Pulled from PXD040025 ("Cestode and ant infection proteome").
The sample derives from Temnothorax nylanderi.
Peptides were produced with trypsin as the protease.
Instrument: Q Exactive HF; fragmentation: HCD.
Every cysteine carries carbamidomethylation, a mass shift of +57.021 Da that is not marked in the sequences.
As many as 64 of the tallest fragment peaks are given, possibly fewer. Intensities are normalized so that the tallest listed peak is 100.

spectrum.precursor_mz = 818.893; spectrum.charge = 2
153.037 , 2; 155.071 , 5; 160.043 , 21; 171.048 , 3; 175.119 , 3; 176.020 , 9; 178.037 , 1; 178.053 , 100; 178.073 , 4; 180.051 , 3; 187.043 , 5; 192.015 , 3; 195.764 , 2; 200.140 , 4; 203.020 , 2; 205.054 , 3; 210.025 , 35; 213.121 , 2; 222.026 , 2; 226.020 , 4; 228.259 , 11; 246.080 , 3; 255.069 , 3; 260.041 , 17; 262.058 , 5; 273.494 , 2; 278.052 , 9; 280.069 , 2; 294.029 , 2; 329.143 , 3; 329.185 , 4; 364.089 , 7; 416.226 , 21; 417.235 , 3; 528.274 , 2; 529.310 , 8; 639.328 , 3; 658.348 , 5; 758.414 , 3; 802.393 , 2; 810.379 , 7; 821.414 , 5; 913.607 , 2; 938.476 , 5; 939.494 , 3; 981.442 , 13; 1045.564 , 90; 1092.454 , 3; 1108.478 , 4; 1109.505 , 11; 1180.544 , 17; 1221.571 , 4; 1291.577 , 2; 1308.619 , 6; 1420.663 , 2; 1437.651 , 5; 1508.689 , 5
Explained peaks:
ion	m/z
y4	416.23
y10	1180.54
y8	981.44
y9	1109.51
y5	529.31
prec-NH3++	810.38
y11	1308.62
y7	821.41
y13	1508.69
y6	658.35
y12	1437.65
b9	1108.48
b10	1221.57
b3	329.19
b2	200.14
y1	175.12
b5	528.27
y11-NH3	1291.58
Candidate: KAEQAQCYELPSGR
Certainty: 99%
Lower-ranked matches: none in contention
Molecular formula: C68H109N21O24S | Calculated mass: 1635.7675 Da | Share of listed intensity explained: 25% | Bond coverage: 11 of 13 | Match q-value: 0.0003 | Source protein: Vitellogenin (DBV15_01195, A0A4S2JB42) | Order taken from the database: P11-G13